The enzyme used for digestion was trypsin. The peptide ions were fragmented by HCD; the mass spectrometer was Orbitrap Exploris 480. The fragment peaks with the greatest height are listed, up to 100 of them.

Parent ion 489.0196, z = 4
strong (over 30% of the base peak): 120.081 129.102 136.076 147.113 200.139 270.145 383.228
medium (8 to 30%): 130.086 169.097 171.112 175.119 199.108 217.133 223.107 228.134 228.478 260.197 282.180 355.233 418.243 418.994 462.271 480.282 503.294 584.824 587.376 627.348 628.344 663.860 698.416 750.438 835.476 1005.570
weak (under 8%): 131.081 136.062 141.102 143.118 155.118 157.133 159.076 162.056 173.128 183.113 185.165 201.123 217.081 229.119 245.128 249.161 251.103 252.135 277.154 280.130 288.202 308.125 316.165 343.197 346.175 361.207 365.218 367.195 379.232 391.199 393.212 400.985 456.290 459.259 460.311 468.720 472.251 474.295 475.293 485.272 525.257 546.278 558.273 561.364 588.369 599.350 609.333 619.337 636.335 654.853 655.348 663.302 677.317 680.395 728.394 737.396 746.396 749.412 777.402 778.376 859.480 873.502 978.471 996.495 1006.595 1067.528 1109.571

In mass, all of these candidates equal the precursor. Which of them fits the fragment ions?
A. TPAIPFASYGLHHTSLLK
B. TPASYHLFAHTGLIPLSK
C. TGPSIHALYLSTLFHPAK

A

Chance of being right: 99%
Peaks accounted for: 120.081 -> imm F, 136.076 -> imm Y, 129.102 -> y1-H2O, 147.113 -> y1, 383.228 -> b4, 270.145 -> b3, 130.086 -> y1-NH3, 503.294 -> y9++, 628.344 -> y11++, 223.107 -> internal SY-CO, 698.416 -> y6, 627.348 -> b6, 169.097 -> internal PA, 480.282 -> b5, 462.271 -> b5-H2O, 260.197 -> y2, 418.243 -> y7++, 355.233 -> a4, 584.824 -> y10++, 835.476 -> y7, 282.180 -> internal PAI, 663.860 -> y12++, 199.108 -> b2, 171.112 -> a2, 217.133 -> internal PF-CO, 1005.570 -> y9, 308.125 -> internal SYG, 245.128 -> internal PF, 141.102 -> internal PA-CO, 561.364 -> y5, 655.348 -> y12-NH3++, 252.135 -> b3-H2O, 619.337 -> y11-H2O++, 365.218 -> b4-H2O, 183.113 -> internal SL-H2O, 654.853 -> y12-H2O++, 316.165 -> internal PFA, 251.103 -> internal SY, 737.396 -> y13++, 173.128 -> internal SL-CO, 777.402 -> y14-NH3++, 201.123 -> internal SL, 379.232 -> internal PAIP, 159.076 -> internal AS, 728.394 -> y13-H2O++, 599.350 -> a6, 460.311 -> y4, 609.333 -> b6-H2O, 131.081 -> internal AS-CO